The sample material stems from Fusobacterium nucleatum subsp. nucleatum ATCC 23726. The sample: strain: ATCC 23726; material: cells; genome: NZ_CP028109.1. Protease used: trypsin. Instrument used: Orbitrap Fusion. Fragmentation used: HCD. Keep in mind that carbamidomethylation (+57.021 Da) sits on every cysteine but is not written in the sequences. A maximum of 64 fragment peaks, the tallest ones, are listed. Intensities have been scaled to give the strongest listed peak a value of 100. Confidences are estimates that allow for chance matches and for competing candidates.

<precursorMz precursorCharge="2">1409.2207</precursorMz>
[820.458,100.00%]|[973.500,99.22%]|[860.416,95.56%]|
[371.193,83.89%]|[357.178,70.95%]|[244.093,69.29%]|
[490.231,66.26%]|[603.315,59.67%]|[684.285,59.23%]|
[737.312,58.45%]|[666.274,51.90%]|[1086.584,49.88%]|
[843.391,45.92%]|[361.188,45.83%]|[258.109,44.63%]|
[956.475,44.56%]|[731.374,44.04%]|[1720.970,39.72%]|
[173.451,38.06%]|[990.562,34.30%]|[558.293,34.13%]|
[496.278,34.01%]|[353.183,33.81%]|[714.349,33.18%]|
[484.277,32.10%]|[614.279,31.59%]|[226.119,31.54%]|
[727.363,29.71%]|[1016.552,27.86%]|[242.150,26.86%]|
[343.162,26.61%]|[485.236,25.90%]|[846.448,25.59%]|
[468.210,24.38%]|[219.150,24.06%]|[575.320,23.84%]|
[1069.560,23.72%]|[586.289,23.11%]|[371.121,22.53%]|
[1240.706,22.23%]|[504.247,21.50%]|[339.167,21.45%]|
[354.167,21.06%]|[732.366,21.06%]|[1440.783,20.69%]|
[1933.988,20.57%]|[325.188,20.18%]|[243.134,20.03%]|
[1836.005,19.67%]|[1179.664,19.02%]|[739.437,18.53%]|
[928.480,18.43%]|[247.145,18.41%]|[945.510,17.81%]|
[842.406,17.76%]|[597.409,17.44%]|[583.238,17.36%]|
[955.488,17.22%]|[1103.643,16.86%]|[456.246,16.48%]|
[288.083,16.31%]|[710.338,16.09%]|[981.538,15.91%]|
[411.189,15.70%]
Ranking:
1. [Gln->pyro-Glu]-QAIDGDTAQVGPQIAEHLGLPQVSYVK 0.90
Mods: cyclisation to pyroglutamate on the N-terminus | Molecular formula: C125H197N33O41 | Share of listed intensity explained: 26% | Bonds covered: 11 of 26 | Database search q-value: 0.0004 | Organism: Fusobacterium nucleatum | Neutral mass: 2816.427 Da
Assignments: 288.083 -> int DGD, 325.188 -> int PQV, 357.178 -> int AIDG, 411.189 -> b4, 468.210 -> b5, 496.278 -> y4, 583.238 -> b6, 666.274 -> b7-H2O, 684.285 -> b7, 737.312 -> b8-H2O, 820.458 -> y7, 990.562 -> y9, 1103.643 -> y10, 1240.706 -> y11, 1440.783 -> y13, 1836.005 -> y17